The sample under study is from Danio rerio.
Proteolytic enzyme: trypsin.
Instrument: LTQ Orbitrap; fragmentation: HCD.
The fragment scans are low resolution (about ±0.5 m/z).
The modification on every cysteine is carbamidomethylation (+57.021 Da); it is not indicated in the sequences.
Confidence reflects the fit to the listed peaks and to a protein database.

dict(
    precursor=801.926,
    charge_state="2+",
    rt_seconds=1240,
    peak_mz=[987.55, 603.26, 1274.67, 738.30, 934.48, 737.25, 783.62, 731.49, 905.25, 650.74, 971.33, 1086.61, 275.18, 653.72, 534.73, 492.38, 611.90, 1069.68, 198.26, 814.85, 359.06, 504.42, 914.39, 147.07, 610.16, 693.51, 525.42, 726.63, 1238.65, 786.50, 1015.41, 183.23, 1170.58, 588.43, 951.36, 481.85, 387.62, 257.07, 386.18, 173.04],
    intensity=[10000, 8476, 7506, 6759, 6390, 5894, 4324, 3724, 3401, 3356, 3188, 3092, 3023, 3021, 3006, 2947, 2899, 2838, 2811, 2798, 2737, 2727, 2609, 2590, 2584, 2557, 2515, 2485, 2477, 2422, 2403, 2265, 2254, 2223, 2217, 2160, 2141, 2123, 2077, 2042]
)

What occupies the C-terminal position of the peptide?
K = lysine.

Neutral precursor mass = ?
Taking the proton mass 1.00728 off the m/z and then multiplying by 2 gives 1601.837 Da.

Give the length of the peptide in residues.
14 residues.

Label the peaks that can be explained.
147.07 [y(1) +K]; 275.18 [y(2) +Q]; 603.26 [y(5) +SIQ]; 731.49 [y(6) +Q]; 987.55 [y(8) +QQ]; 1086.61 [y(9) +V]; 1274.67 [y(11) +ST]; 257.07 [y(2)-H2O]; 386.18 [y(3)-NH3]; 1170.58 [y(10)-NH3]; 183.23 [b(2)-H2O]; 173.04 [a(2)]; 588.43 [a(6)]; 1069.68 [b(10)-H2O or y(9)-NH3]

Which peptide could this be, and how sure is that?
VTQSTVQQQSIQQK (confident, 99%)

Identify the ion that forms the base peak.
m/z 987.55, ion y(8), the last 8 residues (QQQSIQQK), charge 1+.